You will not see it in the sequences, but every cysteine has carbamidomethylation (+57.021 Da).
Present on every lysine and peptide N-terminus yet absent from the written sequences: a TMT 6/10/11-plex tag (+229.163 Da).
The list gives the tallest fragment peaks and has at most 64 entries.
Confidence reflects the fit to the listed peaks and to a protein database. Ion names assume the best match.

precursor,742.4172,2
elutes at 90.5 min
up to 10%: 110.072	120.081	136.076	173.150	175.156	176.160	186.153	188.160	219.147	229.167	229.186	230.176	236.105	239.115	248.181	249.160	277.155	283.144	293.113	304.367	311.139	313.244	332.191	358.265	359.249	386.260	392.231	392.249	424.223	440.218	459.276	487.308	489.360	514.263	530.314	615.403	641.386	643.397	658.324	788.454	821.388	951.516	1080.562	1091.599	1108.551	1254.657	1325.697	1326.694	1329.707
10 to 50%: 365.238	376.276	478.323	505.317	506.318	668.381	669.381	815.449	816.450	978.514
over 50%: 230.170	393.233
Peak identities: 376.276 is y1 | 505.317 is y2 | 668.381 is y3 | 815.449 is y4 | 978.514 is y5 | 1091.599 is y6 | 393.233 is b1 | 506.318 is b2 | 669.381 is b3 | 816.450 is b4 | 1108.551 is b6 | 358.265 is y1-H2O | 359.249 is y1-NH3 | 487.308 is y2-H2O | 365.238 is a1 | 478.323 is a2 | 641.386 is a3 | 788.454 is a4 | 1080.562 is a6 | 249.160 is internal IY-CO | 277.155 is internal IY | 283.144 is internal YF-CO | 293.113 is internal YE | 311.139 is internal YF | 424.223 is internal IYF | 120.081 is immonium F | 136.076 is immonium Y | 230.170 is tag ion
Best candidate: YIYFYEK (0.99)
PTMs: only the fixed ones
Theoretical neutral mass: 1482.8164 Da
Mass error: +2.3 ppm
Bonds covered: 6 of 6

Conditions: Species of origin: Homo sapiens. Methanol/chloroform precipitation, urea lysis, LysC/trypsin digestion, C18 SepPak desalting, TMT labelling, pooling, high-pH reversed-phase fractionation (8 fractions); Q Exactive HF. Recorded for this sample: run type: fraction series; material: cells; fraction: 6. Enzyme: trypsin. The spectra come from Q Exactive HF, and fragmentation was by HCD.